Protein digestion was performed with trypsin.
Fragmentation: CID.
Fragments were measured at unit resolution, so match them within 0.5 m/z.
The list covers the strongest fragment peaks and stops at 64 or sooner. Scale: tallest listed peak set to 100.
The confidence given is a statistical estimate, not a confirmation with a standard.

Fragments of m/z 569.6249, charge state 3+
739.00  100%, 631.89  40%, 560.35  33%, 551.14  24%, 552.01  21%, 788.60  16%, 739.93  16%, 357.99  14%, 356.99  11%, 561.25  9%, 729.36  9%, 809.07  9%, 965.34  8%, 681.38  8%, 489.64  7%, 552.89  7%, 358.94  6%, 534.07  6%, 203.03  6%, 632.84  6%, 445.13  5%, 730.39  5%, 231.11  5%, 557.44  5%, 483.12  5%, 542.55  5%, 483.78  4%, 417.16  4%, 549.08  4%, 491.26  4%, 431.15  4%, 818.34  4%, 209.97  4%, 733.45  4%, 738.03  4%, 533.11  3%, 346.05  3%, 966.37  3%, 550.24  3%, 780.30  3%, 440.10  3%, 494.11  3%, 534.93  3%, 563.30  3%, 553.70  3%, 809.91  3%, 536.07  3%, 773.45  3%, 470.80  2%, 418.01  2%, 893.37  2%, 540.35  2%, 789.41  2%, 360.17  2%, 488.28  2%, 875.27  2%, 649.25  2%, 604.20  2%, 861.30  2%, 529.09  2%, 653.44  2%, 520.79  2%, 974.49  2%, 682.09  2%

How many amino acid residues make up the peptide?
15 residues.

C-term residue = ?
K, lysine.

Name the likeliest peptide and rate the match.
MVDVPLSHVPEPVC(+57.02)K - very high, 99%

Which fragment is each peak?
[(203.03, "a2"), (231.11, "b2"), (346.05, "b3"), (445.13, "b4"), (489.64, "b9++"), (631.89, "y11++"), (681.38, "y12++"), (729.36, "y6"), (730.39, "y6 isotope"), (739.00, "y13++"), (788.60, "y14++"), (965.34, "y8"), (966.37, "y8 isotope")]

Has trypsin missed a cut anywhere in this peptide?
No missed cleavages.